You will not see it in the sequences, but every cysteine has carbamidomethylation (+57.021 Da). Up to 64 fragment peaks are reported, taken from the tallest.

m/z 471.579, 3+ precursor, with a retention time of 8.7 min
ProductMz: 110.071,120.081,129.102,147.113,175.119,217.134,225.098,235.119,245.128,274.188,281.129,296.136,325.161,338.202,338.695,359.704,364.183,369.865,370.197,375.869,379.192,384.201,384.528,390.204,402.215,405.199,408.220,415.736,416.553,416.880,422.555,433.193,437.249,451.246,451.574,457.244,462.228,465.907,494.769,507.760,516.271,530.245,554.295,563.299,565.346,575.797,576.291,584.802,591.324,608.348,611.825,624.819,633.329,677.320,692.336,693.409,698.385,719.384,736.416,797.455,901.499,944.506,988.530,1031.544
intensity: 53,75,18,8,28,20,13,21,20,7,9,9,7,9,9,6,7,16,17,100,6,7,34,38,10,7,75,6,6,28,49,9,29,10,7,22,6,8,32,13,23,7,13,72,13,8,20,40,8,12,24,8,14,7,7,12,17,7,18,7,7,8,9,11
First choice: FPHSAHQK[Carbamyl]YVR
Confidence: probable
Modifications: carbamylation on K8 | Intensity explained: 45% | Source protein: Large ribosomal subunit protein eL14 (RPL14, P50914) | Neutral mass: 1411.715 Da
Fragment annotation: {"y(1)": 175.119, "y(2)": 274.188, "y(3)": 437.249, "y(4)": 608.348, "y(5)": 736.416, "y(7)": 944.506, "y(8)": 1031.544, "y(8)^2+": 516.271, "y(9)^2+": 584.802, "y(9)^3+": 390.204, "y(10)^2+": 633.329, "y(10)^3+": 422.555, "b(2)": 245.128, "b(6)": 677.320, "y(4)-NH3": 591.324, "y(5)-NH3": 719.384, "y(8)-NH3^2+": 507.760, "y(9)-H2O^2+": 575.797, "y(9)-NH3^2+": 576.291, "y(10)-NH3^2+": 624.819, "b(3)-H2O": 364.183, "a(2)": 217.134, "prec-NH3^3+": 465.907, "HSA internal": 296.136, "HSAH internal": 433.193, "PHSAH internal": 530.245, "immonium H": 110.071, "immonium F": 120.081}

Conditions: Organism: Homo sapiens. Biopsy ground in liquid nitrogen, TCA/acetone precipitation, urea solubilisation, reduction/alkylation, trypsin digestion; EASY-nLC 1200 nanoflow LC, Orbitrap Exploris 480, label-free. Recorded for this sample: material: colon biopsy tissue; clinical group: severe ulcerative colitis; treatment: none (no infliximab history). Enzyme used for proteolysis: trypsin. MS2 spectra: HCD, acquired on Orbitrap Exploris 480.